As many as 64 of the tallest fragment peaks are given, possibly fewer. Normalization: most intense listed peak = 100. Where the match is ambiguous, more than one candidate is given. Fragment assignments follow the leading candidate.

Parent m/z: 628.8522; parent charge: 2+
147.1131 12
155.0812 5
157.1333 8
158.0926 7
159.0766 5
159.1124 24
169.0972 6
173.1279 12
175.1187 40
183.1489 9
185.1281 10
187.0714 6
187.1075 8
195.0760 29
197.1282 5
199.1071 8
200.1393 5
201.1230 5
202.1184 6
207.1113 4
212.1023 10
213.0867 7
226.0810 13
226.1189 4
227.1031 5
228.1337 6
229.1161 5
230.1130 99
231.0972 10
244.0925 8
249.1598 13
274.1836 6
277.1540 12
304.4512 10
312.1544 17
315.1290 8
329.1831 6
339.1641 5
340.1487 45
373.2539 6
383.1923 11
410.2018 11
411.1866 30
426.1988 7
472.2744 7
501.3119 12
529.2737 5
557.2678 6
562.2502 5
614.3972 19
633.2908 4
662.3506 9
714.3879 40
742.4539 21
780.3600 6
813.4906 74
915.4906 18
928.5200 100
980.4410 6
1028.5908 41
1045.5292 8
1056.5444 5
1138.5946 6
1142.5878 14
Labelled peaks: {"y(1)": 175.1187, "y(2)": 274.1836, "y(3)": 373.2539, "y(4)": 501.3119, "y(5)": 614.3972, "y(6)": 742.4539, "y(7)": 813.4906, "y(8)": 928.5200, "b(2)": 230.1130, "b(3)": 329.1831, "y(1)-NH3": 158.0926, "b(2)-H2O": 212.1023, "b(2)-NH3": 213.0867, "b(3)-NH3": 312.1544, "b(4)-H2O": 426.1988, "a(2)": 202.1184, "internal DA-CO": 159.0766, "internal DA": 187.0714, "internal QV-CO": 200.1393, "internal QV": 228.1337, "internal DAQ": 315.1290}
Peptide candidates: {"TQVDAQLQVVR": "99%"}
Formula: C53H93N17O18 | Monoisotopic mass: 1255.6884 Da | Error: +1.1 ppm | Matched intensity: 48% | Protein match: E3 ubiquitin-protein ligase BRE1A (RNF20, Q5VTR2) | Location: 793-803 | Taxon: Homo sapiens | Precursor neutral mass: 1255.690 Da | Residues the ladder does not order: T1-Q2

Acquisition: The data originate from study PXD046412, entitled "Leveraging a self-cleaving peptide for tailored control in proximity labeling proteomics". Taxon: Homo sapiens. Enzyme used for proteolysis: trypsin. Recorded on Q Exactive HF. Peaks come from MaxQuant's processed lists, in which most multiply charged fragments are given as 1+.